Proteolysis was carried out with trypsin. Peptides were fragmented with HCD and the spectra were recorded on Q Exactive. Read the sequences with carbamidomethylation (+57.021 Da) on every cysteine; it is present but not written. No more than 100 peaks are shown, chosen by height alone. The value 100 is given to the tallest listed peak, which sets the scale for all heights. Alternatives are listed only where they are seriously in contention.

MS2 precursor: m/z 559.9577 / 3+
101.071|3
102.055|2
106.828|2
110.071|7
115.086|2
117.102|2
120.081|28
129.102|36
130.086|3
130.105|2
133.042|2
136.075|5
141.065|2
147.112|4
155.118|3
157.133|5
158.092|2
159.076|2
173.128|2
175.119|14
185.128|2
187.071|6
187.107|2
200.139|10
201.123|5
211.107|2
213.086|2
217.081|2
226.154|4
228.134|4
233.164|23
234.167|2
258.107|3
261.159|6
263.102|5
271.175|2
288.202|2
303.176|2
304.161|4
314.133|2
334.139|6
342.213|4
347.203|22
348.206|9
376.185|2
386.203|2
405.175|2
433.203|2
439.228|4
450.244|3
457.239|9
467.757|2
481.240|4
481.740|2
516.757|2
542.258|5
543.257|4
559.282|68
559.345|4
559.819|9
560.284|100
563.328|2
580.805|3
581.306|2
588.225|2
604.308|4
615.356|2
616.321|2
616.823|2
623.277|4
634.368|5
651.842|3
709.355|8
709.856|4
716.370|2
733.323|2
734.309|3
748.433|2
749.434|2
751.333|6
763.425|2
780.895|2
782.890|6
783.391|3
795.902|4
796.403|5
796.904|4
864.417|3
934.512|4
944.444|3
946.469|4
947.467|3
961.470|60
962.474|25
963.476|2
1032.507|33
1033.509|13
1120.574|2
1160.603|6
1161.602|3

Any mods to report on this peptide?
Yes, the peptide carries oxidation to kynurenine on W11.

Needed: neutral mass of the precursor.
1676.851 Da, where the mass equals 3 times (m/z − 1.00728).

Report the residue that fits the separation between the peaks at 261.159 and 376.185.
The step is 115.026; aspartate (D) has residue mass 115.027 and matches it.

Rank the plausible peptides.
{"IFDAAKAPIQW(kyn)EER": "90%"}

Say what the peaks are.
imm. Q at 101.071; imm. E at 102.055; imm. F at 120.081; y1-NH3 at 158.092; internal DA-CO at 159.076; y1 at 175.119; internal DA at 187.071; internal AK at 200.139; a2 at 233.164; a2 13C at 234.167; internal DAA at 258.107; b2 at 261.159; internal FD at 263.102; internal AAK at 271.175; y2 at 304.161; internal FDA at 334.139; internal AAKA at 342.213; b3 at 376.185; internal DAAK at 386.203; internal FDAA at 405.175; y3 at 433.203; y7++ at 481.240; y7++ 13C at 481.740; y8++ at 516.757; y9++ at 580.805; y9++ 13C at 581.306; y10++ at 616.321; y10++ 13C at 616.823; y4 at 623.277; y11++ at 651.842; y12++ at 709.355; y12++ 13C at 709.856; y5-H2O at 733.323; y5-NH3 at 734.309; y5 at 751.333; y13++ at 782.890; y13++ 13C at 783.391; y6 at 864.417; y7-NH3 at 944.444; y7 at 961.470; y7 13C at 962.474; y7 13C2 at 963.476; y8 at 1032.507; y8 13C at 1033.509; y9 at 1160.603; y9 13C at 1161.602

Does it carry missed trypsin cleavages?
1 missed: after K6.

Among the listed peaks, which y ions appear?
y1, y2, y3, y4, y5, y6, y7, y8, y9, y10, y11, y12 and y13.

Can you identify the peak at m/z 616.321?
The ion observed at m/z 616.321 is y10++. It represents the last 10 residues (AKAPIQWEER), charge 2+.

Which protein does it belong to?
Isocitrate dehydrogenase [NAD] subunit alpha, mitochondrial (IDH3A, P50213), residues 53 to 66.